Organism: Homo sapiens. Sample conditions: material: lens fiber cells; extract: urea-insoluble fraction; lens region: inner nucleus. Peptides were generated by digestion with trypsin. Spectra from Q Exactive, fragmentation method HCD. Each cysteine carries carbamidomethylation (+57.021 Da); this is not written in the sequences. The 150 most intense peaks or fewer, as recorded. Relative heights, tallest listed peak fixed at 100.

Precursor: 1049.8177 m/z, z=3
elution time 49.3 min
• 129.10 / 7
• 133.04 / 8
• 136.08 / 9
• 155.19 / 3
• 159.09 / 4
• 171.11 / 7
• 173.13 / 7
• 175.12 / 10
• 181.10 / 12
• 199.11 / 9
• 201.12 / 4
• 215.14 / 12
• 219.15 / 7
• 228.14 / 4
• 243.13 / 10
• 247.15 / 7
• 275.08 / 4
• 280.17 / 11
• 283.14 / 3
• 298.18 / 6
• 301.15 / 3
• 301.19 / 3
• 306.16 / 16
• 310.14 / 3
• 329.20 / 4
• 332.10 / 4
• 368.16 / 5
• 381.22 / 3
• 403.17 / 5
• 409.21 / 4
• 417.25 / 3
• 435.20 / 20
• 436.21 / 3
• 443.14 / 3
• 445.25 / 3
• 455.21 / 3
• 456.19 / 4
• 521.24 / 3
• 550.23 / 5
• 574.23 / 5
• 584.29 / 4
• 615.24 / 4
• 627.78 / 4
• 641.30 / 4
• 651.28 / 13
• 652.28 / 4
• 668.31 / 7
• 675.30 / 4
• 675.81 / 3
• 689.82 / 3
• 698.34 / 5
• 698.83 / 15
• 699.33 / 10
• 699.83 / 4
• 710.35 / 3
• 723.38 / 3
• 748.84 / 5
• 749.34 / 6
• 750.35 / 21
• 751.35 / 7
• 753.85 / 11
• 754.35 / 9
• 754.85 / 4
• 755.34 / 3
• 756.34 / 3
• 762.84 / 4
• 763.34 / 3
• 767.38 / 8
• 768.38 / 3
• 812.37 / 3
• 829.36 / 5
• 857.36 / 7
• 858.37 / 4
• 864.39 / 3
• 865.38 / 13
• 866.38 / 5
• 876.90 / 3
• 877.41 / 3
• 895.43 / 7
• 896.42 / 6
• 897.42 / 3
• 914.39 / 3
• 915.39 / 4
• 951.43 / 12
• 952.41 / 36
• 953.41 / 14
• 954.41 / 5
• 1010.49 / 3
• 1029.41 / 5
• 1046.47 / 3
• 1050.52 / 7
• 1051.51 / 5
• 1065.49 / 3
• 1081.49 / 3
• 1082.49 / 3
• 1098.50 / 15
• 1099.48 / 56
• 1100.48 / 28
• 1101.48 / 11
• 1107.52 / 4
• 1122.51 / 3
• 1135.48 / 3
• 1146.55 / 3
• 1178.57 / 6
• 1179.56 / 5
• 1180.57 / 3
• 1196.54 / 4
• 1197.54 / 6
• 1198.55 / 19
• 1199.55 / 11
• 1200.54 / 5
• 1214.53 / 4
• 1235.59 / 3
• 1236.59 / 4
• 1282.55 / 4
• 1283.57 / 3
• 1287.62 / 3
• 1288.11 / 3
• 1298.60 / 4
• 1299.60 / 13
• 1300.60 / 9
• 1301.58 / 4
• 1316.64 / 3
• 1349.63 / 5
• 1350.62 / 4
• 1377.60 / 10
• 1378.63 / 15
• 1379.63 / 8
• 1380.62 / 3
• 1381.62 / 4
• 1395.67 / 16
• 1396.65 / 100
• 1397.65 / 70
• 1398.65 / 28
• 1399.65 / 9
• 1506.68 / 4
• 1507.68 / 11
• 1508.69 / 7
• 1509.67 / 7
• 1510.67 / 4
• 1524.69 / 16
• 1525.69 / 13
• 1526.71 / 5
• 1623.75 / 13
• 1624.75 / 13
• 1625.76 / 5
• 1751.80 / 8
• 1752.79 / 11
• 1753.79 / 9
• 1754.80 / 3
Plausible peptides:
  LECGGGPWGN(deam)KGYFVQPTVFSN(deam)VTDEMR	probable, 90%
Mods: deamidation on N10 and deamidation on N22 | Molecular formula: C139H203N35O45S2 | Monoisotopic mass: 3146.4114 Da | Mass error: +6.3 ppm | Explained intensity: 74% | Protein: Aldehyde dehydrogenase 1A1 (ALDH1A1, P00352) | Location: 368-395 | Order not fixed by the main ion series: L1-E2, P7-W8, K11-G12
Peak labels: 1396.65 (y(12)), 1397.65 (y(12) isotope), 1099.48 (y(9)), 952.41 (y(8)), 1398.65 (y(12) 2nd isotope), 1100.48 (y(9) isotope), 750.35 (y(6)), 435.20 (y(3)), 1198.55 (y(10)), 306.16 (y(2)), 698.83 (y(12)++), 1378.63 (y(12)-H2O), 953.41 (y(8) isotope), 1623.75 (b(15)), 1624.75 (b(15) isotope), 1299.60 (y(11)), 651.28 (y(5)), 865.38 (y(7)), 181.10 (int PT-H2O), 215.14 (a(2)), 753.85 (y(13)-H2O++), 1101.48 (y(9) 2nd isotope), 280.17 (int PTV-H2O), 1507.68 (y(13)-NH3), 1199.55 (y(10) isotope), 1752.79 (b(16) isotope), 699.33 (y(12)++ isotope), 1377.60 (b(13)), 175.12 (y(1)), 243.13 (b(2)), 1753.79 (b(16) 2nd isotope), 1300.60 (y(11) isotope), 754.35 (y(13)-H2O++ isotope), 136.08 (immonium Y), 199.11 (int PT), 1399.65 (y(12) 3rd isotope), 133.04 (immonium C(cam)), 1379.63 (y(12)-H2O isotope), 1751.80 (b(16)), 857.36 (b(8)), 751.35 (y(6) isotope), 247.15 (int FV), 171.11 (int PT-CO), 1508.69 (y(13)-NH3 isotope), 173.13 (int TV-CO), 219.15 (int FV-CO), 298.18 (int PTV), 368.16 (int GYF), 1625.76 (b(15) 2nd isotope), 1200.54 (y(10) 2nd isotope), 866.38 (y(7) isotope), 403.17 (b(3)), 954.41 (y(8) 2nd isotope), 574.23 (b(6)), 829.36 (a(8)), 1029.41 (b(10)), 550.23 (y(4)), 1381.62 (y(12)-H2O 3rd isotope), 228.14 (int VQ), 584.29 (int PWGN(deam)K), 456.19 (int PWGN(deam)), 201.12 (int TV), 641.30 (y(11)-H2O++), 159.09 (immonium W), 652.28 (y(5) isotope), 1506.68 (y(13)-H2O), 275.08 (int CGG), 332.10 (int CGGG), 1214.53 (b(12)), 762.84 (b(14)++), 754.85 (y(13)-H2O++ 2nd isotope), 436.21 (y(3) isotope), 1380.62 (y(12)-H2O 2nd isotope), 812.37 (b(15)++), 763.34 (b(14)++ isotope), 914.39 (b(9)), 1754.80 (b(16) 3rd isotope), 1288.11 (y(22)++ isotope), 689.82 (y(12)-H2O++), 445.25 (int PTVF), 301.15 (int GN(deam)K), 877.41 (y(15)-NH3++), 1287.62 (y(22)++)